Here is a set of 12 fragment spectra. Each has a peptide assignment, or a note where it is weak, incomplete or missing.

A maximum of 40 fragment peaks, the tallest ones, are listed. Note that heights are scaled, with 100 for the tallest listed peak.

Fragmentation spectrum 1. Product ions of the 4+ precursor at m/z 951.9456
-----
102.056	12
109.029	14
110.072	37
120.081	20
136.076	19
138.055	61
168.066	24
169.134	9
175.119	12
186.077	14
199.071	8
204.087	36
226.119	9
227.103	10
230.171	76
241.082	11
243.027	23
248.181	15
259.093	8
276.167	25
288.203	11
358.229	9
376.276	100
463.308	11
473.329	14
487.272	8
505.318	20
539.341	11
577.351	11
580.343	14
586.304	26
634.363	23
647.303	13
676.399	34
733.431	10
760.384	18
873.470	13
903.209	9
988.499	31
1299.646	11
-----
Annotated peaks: -
Peptide: unknown
Measured neutral mass: 3803.753 Da

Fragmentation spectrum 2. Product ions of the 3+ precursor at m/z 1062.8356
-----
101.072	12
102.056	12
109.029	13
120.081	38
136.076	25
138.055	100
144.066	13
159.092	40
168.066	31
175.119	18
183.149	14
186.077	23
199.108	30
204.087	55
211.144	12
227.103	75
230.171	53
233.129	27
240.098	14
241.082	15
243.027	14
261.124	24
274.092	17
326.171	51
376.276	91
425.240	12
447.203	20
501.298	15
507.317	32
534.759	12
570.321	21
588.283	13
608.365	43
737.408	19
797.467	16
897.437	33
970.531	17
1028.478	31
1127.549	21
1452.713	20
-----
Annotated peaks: -
Peptide: unidentified
Measured neutral mass: 3185.485 Da

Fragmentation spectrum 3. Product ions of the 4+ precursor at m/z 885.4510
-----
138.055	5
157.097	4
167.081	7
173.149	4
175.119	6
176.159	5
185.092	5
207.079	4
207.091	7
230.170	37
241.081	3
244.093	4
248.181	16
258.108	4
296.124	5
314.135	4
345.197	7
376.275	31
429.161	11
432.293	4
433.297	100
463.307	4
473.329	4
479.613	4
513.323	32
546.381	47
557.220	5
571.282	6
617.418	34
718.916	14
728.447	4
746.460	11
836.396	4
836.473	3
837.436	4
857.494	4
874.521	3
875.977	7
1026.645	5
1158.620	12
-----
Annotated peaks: -
Peptide: none found
Measured neutral mass: 3537.775 Da

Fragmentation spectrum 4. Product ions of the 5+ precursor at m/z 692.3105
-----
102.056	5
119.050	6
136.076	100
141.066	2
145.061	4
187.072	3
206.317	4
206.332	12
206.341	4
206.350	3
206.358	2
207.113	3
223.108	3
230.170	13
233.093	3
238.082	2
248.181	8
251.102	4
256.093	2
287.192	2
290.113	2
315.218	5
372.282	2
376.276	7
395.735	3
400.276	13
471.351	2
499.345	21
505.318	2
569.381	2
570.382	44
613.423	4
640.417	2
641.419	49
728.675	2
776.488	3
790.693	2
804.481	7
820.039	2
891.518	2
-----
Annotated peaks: -
Peptide: unassigned
Measured neutral mass: 3456.516 Da

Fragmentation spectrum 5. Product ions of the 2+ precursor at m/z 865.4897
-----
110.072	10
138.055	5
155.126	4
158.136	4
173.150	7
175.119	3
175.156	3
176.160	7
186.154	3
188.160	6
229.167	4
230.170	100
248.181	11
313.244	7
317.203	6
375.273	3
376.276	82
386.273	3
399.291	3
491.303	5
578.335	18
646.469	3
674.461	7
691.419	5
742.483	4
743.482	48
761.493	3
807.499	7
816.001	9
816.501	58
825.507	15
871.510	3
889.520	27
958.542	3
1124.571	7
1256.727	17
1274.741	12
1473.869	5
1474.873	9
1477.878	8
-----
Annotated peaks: 376.28 y1 +K[TMT6plex] | 491.30 y2 +D | 578.34 y3 +S | 691.42 y4 +I | 889.52 y6 +PT | 317.20 b1 +[TMT6plex]-S | 674.46 b2 +K[TMT6plex] | 871.51 y6-H2O | 958.54 y7-H3PO4 | 743.48 b3-H3PO4 | 1256.73 b8-H3PO4 | 646.47 a2 | 816.50 prec-H3PO4++ | 230.17 tag ion
Peptide: [TMT6plex]-SK[TMT6plex]S[Phospho]PTISDK[TMT6plex], fairly confident
Explained intensity: 70%
Taxon: Homo sapiens
Measured neutral mass: 1728.965 Da

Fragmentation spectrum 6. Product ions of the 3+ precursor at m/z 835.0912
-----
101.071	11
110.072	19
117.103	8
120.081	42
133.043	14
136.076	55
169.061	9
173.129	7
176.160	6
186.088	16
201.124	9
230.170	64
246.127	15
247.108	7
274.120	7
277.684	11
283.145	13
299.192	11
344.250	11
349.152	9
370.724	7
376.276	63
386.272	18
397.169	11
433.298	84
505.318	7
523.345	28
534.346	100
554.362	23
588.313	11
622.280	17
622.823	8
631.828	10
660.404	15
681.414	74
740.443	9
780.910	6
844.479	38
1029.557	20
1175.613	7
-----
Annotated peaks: -
Peptide: unknown
Measured neutral mass: 2502.252 Da

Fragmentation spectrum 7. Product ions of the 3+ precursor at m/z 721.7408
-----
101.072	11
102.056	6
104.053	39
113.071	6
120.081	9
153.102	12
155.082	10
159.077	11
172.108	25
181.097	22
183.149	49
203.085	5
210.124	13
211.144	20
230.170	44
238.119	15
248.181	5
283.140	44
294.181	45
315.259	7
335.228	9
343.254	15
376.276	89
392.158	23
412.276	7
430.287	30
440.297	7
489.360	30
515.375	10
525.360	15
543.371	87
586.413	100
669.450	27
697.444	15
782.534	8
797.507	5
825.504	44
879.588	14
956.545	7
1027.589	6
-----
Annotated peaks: -
Peptide: no reliable match
Measured neutral mass: 2162.201 Da

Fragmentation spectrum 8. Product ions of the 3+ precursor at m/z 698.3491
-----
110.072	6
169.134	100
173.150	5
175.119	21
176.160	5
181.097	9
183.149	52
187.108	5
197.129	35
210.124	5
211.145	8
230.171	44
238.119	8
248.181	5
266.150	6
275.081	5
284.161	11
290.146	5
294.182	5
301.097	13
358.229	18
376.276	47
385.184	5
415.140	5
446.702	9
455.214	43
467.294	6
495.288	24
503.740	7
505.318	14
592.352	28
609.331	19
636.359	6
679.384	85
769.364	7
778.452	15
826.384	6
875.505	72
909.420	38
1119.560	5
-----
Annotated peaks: 376.28 y1 +K[TMT6plex] | 505.32 y2 +E | 592.35 y3 +S | 679.38 y4 +S | 778.45 y5 +V | 875.51 y6 +P | 358.23 b1 +[TMT6plex]-Q | 495.29 b2 +H | 609.33 b3 +N | 769.36 b4 +C[Carbamidomethyl] | 385.18 b4++ | 826.38 b5 +G | 909.42 b6-H3PO4 | 455.21 b6-H3PO4++ | 503.74 b7-H3PO4++ | 1119.56 b8-H3PO4 | 467.29 a2 | 169.13 PV-CO internal | 183.15 PL-CO internal | 187.11 VS internal | 197.13 PV internal | 211.15 PL internal | 266.15 PVS-H2O internal | 275.08 NC[Carbamidomethyl] internal | 284.16 PVS internal | 110.07 Imm-H | 230.17 tag ion
Peptide: [TMT6plex]-QHNC[Carbamidomethyl]GT[Phospho]PLPVSSEK[TMT6plex] picked at isotope +1, confident
Explained intensity: 88%
Taxon: Homo sapiens
Measured neutral mass: 2092.025 Da (M+1 peak)

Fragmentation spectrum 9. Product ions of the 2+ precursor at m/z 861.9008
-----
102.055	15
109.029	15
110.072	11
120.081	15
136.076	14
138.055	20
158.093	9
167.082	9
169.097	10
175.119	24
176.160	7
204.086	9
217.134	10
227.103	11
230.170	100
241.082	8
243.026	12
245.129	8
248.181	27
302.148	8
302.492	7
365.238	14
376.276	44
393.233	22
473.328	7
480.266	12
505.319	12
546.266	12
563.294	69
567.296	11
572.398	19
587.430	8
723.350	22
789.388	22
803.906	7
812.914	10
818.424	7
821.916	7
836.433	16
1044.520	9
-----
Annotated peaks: 175.12 y1 +R | 563.29 y5 | 789.39 y7 +PE | 393.23 b1 +[TMT6plex]-Y | 480.27 b2 +S | 567.30 b3 +S | 158.09 y1-NH3 | 302.15 y3-NH3 | 546.27 y5-NH3 | 723.35 b5-H3PO4 | 836.43 b6-H3PO4 | 365.24 a1 | 812.91 prec-H3PO4++ | 217.13 PF-CO internal | 227.10 PE internal | 245.13 PF internal | 102.06 Imm-E | 120.08 Imm-F | 136.08 Imm-Y | 230.17 tag ion
Peptide: [TMT6plex]-YSSS[Phospho]SIPEPFGSR, tentative / [TMT6plex]-YSSSS[Phospho]IPEPFGSR, tentative
Same sequence; the site is what is uncertain.
Taxon: Homo sapiens
Measured neutral mass: 1721.787 Da

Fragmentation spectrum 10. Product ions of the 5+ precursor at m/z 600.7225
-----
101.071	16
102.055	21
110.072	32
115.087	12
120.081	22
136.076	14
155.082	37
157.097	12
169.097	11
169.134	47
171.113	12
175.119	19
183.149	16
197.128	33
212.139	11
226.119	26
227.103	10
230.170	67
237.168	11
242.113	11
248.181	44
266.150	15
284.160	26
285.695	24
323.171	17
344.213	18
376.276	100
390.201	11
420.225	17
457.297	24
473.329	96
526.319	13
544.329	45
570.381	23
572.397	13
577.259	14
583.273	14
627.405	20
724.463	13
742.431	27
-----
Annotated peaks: -
Peptide: no peptide assigned
Measured neutral mass: 2998.576 Da

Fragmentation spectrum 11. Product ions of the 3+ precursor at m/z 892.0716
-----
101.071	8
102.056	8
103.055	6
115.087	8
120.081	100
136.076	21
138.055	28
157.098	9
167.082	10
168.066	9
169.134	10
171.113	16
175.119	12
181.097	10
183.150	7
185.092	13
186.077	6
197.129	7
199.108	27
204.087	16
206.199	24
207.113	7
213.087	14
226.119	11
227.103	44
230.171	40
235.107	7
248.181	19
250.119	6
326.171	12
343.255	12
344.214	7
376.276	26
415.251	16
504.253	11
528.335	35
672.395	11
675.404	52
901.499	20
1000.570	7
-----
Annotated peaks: -
Peptide: unassigned
Measured neutral mass: 2673.193 Da

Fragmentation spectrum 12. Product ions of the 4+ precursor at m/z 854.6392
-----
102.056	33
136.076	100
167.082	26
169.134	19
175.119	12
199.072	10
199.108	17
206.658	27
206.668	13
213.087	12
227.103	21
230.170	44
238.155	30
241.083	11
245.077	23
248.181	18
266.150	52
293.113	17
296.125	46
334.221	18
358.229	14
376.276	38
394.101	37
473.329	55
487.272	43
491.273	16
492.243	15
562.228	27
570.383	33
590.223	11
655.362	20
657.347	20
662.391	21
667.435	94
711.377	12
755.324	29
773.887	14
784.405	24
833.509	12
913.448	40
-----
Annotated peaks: -
Peptide: unassigned
Measured neutral mass: 3414.528 Da

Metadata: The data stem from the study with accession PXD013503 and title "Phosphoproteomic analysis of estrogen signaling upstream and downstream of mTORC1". The sample comes from Homo sapiens. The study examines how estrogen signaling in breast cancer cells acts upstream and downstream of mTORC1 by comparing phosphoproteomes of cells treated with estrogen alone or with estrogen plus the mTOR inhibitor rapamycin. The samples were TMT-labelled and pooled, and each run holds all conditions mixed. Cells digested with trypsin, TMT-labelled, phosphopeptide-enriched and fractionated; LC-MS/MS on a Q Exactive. Recorded on Q Exactive.